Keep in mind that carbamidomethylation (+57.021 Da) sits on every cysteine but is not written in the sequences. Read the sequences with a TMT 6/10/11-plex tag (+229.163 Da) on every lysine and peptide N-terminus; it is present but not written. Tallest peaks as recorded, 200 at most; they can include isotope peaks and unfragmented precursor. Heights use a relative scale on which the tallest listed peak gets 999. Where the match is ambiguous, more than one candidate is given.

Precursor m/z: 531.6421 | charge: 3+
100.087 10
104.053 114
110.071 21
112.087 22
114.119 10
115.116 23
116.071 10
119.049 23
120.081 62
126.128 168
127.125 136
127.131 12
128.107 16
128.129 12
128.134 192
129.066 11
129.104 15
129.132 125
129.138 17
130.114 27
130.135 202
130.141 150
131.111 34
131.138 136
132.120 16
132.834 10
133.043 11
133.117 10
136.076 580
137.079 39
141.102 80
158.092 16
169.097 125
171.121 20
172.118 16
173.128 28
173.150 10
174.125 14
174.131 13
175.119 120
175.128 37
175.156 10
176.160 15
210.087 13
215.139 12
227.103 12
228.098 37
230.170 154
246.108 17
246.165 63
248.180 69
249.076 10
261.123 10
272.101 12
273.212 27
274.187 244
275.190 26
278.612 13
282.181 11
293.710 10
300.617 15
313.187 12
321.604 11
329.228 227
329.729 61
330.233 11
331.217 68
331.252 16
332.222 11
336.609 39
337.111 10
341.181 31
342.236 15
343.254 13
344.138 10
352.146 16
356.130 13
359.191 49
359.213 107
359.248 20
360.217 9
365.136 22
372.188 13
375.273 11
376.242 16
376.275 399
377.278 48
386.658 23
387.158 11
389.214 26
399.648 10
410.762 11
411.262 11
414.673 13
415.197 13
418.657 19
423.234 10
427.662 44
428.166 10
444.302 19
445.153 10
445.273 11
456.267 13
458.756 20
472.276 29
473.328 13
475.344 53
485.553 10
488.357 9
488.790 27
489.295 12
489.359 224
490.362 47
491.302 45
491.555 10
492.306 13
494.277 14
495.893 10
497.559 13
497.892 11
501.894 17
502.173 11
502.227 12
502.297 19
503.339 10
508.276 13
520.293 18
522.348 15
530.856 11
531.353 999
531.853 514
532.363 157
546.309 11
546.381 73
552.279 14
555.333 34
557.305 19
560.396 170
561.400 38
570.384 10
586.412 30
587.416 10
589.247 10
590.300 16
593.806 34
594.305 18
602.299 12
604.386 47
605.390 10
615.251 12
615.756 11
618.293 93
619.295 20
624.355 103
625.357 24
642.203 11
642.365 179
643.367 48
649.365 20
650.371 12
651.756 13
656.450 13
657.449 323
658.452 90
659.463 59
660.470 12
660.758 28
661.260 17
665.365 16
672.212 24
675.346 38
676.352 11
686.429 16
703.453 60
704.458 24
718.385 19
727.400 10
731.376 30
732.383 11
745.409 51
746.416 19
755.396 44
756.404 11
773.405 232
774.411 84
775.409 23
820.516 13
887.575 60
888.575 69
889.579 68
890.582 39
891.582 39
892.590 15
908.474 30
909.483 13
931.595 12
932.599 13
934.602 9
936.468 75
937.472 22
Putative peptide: EPVSMYPALK
ID confidence: 0.99
Elemental formula: C68[13C]8H123N13[15N]2O19S | Error: -0.3 ppm | Share of listed intensity explained: 51% | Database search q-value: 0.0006 | From protein: Choline dehydrogenase (betA, A0ABX6NM91) | Location: 307-316 | Organism: Oceanidesulfovibrio marinus | Observed mass: 1591.904 Da | Order taken from the database: none
Assigned peaks:
| m/z | ion |
|---|---|
| 376.275 | y1 |
| 489.359 | y2 |
| 560.396 | y3 |
| 657.449 | y4 |
| 329.228 | y4^2 |
| 820.516 | y5 |
| 410.762 | y5^2 |
| 359.213 | b1 |
| 456.267 | b2 |
| 555.333 | b3 |
| 642.365 | b4 |
| 773.405 | b5 |
| 936.468 | b6 |
| 359.248 | y1-NH3 |
| 624.355 | b4-H2O |
| 755.396 | b5-H2O |
| 331.217 | a1 |
| 745.409 | a5 |
| 908.474 | a6 |
| 141.102 | internal-PA-CO |
| 169.097 | internal-PA |
| 261.123 | internal-YP |
| 282.181 | internal-PAL |
| 104.053 | immonium M |
| 136.076 | immonium Y |
| 230.170 | intact tag |
| 126.128 | tag reporter |
| 127.125 | tag reporter |
| 127.131 | tag reporter |
| 128.129 | tag reporter |
| 128.134 | tag reporter |
| 129.132 | tag reporter |
| 129.138 | tag reporter |
| 130.135 | tag reporter |
| 130.141 | tag reporter |
| 131.138 | tag reporter |
| 137.079 | immonium Y M+1 |
| 329.729 | y4^2 M+1 |
| 330.233 | y4^2 M+2 |
| 332.222 | a1 M+1 |
| 360.217 | b1 M+1 |
| 377.278 | y1 M+1 |
| 411.262 | y5^2 M+1 |
| 490.362 | y2 M+1 |
| 561.400 | y3 M+1 |
| 625.357 | b4-H2O M+1 |
| 643.367 | b4 M+1 |
| 658.452 | y4 M+1 |
| 746.416 | a5 M+1 |
| 756.404 | b5-H2O M+1 |
| 774.411 | b5 M+1 |
| 775.409 | b5 M+2 |
| 909.483 | a6 M+1 |
| 937.472 | b6 M+1 |

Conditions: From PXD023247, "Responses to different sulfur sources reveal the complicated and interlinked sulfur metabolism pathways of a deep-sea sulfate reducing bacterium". Sample species: Oceanidesulfovibrio marinus. Conditions of this sample: run type: fraction series; strain: CS1; material: cells. The proteins had been digested by trypsin. Fragmentation by HCD; spectra measured on Q Exactive Plus.